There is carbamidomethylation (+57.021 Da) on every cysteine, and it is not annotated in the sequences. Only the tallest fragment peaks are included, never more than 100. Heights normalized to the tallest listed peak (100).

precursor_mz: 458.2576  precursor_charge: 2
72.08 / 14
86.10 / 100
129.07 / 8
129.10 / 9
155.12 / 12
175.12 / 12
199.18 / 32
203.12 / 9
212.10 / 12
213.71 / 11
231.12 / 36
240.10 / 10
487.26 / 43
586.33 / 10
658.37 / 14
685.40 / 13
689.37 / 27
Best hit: VMVVPGSAR - very strong
Mods: none; Elemental formula: C39H70N12O11S; Matched intensity: 37%; Neutral mass: 914.501 Da; Order not fixed by the main ion series: V1-M2, P5-A8
Interpreted peaks: 175.12 y1+ | 487.26 y5+ | 586.33 y6+ | 685.40 y7+ | 231.12 b2+ | 203.12 a2+ | 72.08 Imm-V

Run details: The sample analysed here came from Microbacterium sp. Conditions of this sample: strain: Viu2A. The digesting enzyme was trypsin. Instrument | Q Exactive HF.